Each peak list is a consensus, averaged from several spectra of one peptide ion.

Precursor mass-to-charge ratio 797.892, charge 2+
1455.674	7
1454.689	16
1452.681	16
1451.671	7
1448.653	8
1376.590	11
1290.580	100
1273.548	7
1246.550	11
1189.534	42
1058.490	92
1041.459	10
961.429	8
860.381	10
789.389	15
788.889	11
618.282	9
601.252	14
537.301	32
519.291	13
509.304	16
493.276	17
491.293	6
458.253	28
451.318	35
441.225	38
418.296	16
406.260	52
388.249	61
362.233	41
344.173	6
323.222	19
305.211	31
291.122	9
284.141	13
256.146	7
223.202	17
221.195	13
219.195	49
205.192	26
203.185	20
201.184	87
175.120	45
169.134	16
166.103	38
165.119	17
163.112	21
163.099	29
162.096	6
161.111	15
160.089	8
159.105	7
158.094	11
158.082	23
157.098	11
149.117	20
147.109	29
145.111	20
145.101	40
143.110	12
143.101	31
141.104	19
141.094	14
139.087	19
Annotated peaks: 1058.490: y_8 | 406.260: b_1 | 175.120: y_1 | 1189.534: y_9 | 441.225: y_3-NH3 | 537.301: b_2 | 305.211: cleaved tag | 458.253: y_3 | 509.304: a_2 | 789.389: p-NH3²⁺ | 601.252: y_4-NH3 | 519.291: b_2-H2O | 788.889: p-H2O²⁺ | 158.094: y_1-NH3 | 1041.459: y_8-NH3 | 860.381: y_6 | 618.282: y_4 | 961.429: y_7 | 344.173: y_2-NH3
Shortlist: {"[iTRAQ8plex]-TMPTNQC[Carbamidomethyl]PWR": "firm, 99%"}
Modified residues: an iTRAQ 8-plex tag on the N-terminus and carbamidomethylation on C7; Matched intensity: 32%; From protein: NADH oxidoreductase HCR (hcr, P75824); Protein positions: 2-11; Species: Escherichia coli

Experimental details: Source species: Escherichia coli. The fragments were produced by HCD.